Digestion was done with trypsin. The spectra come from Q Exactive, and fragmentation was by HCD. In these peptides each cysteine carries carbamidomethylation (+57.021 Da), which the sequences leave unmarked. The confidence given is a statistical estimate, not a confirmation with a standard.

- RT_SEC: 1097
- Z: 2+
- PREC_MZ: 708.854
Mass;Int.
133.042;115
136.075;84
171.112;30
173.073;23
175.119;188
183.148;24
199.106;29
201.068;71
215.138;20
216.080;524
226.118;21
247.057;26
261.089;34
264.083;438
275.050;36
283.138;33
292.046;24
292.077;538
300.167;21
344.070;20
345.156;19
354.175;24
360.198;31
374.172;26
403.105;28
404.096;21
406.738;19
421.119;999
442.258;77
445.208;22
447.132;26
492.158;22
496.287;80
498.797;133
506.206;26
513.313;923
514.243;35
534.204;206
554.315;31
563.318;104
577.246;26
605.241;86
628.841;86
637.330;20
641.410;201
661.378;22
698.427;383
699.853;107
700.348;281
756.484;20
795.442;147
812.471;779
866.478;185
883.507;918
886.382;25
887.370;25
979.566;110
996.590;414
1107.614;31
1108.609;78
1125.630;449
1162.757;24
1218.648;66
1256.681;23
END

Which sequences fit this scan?
CMELANGKPQIR
Reliability: 0.99
Lower-ranked matches: n/a

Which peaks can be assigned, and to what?
133.042 a1
175.119 y1
226.118 int(PQ)
261.089 int(ME)
264.083 a2
292.077 b2
300.167 int(NGK)
374.172 int(MEL)
403.105 b3-H2O
406.738 y7++
421.119 b3
442.258 y8++
445.208 int(MELA)
496.287 y4-NH3
498.797 y9++
506.206 a4
513.313 y4
534.204 b4
554.315 y10-H2O++
563.318 y10++
577.246 a5
605.241 b5
628.841 y11++
641.410 y5
698.427 y6
699.853 p-H2O++
700.348 p-NH3++
795.442 y7-NH3
812.471 y7
866.478 y8-NH3
883.507 y8
886.382 b8-H2O
887.370 b8-NH3
979.566 y9-NH3
996.590 y9
1107.614 y10-H2O
1108.609 y10-NH3
1125.630 y10
1256.681 y11